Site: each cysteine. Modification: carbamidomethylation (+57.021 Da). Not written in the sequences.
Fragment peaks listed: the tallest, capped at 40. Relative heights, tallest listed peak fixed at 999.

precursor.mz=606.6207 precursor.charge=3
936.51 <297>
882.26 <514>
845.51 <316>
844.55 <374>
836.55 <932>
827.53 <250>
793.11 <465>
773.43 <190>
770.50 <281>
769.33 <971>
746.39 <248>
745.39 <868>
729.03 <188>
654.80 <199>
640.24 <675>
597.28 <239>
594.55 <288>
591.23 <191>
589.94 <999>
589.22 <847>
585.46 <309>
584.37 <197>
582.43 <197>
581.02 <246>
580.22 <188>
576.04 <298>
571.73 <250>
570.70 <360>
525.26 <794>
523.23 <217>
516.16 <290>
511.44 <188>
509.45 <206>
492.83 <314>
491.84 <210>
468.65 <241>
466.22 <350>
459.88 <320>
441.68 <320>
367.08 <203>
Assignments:
y4 509.45
y5 640.24
y6 769.33
y7 882.26
y7^2 441.68
y8^2 523.23
y9^2 580.22
b7 773.43
b8 936.51
b8^2 468.65
b9^2 525.26
b10^2 589.94
b12^2 729.03
b13^2 793.11
b14^2 836.55
b10-H2O^2 581.02
b14-H2O^2 827.53
y6+i 770.50
Top hit: TREGTDLYLEMM(+15.99)QSK (favoured, 70%); TREGTDLYLEM(+15.99)MQSK (outside chance, 30%)
Localization is not certain.
Source protein: ATP synthase subunit beta, mitochondrial (Tb427.03.1380, Q9GPE9) | Position in protein: 217-231 | Species: Trypanosoma brucei | Measured neutral mass: 1816.840 Da

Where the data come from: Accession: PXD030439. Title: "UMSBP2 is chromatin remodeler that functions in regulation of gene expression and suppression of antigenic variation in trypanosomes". Species of origin: Trypanosoma brucei. The study examines whether the Trypanosoma brucei zinc-finger protein UMSBP2 acts as a chromatin remodeler. Proteins binding UMSBP2 were captured from cell lysate on an affinity column carrying UMSBP2, eluted with high salt, separated by SDS-PAGE, and gel bands were identified by LC-MS/MS. The sample: material: cell lysate; treatment: affinity pull-down with TbUMSBP2 bait; extract: high-salt eluate, SDS-PAGE gel band, tryptic digest. Enzyme: trypsin. The mass spectrometer used was LTQ Orbitrap, with CID as the fragmentation method. Fragment tolerance: 0.5 m/z.